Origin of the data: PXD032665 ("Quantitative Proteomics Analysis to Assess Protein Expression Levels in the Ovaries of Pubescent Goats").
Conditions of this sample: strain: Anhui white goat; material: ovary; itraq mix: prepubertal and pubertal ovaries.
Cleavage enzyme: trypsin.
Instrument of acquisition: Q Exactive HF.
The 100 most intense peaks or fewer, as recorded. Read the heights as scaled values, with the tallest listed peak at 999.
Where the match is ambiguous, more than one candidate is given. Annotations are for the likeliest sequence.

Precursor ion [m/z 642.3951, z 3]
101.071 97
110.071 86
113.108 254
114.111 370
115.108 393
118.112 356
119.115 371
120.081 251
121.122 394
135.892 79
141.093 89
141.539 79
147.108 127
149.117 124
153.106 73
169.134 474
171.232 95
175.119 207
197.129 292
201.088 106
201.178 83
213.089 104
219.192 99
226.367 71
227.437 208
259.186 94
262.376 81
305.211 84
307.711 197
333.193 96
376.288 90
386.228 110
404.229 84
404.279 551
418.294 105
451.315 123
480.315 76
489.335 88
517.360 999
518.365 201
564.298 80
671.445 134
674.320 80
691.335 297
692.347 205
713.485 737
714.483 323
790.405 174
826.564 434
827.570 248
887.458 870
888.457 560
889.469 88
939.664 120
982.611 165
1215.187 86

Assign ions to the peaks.
517.36 b2+, 887.46 y9+, 713.49 b4+, 888.46 y9+ iso1, 404.28 b1+, 169.13 internal PV-CO, 826.56 b5+, 121.12 tag reporter, 115.11 tag reporter, 119.12 tag reporter, 114.11 tag reporter, 118.11 tag reporter, 714.48 b4+ iso1, 691.34 y7+, 197.13 internal PV, 113.11 tag reporter, 827.57 b5+ iso1, 175.12 y1+, 518.37 b2+ iso1, 790.41 y8+, 939.66 b6+, 201.09 internal AE, 333.19 y3+, 376.29 a1+, 404.23 y4+, 305.21 whole tag, 674.32 y7-NH3+

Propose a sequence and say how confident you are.
[+304.2054]-VLPVLLVPVSAEATGR - high

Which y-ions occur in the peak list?
y1, y3, y4, y7, y8 and y9.

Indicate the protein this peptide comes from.
SPG11 vesicle trafficking associated, spatacsin (SPG11, A0A452EXG3), residues 7 to 22.

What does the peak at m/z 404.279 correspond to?
That's b1+ at m/z 404.279, in other words the first residue (V), charge 1+.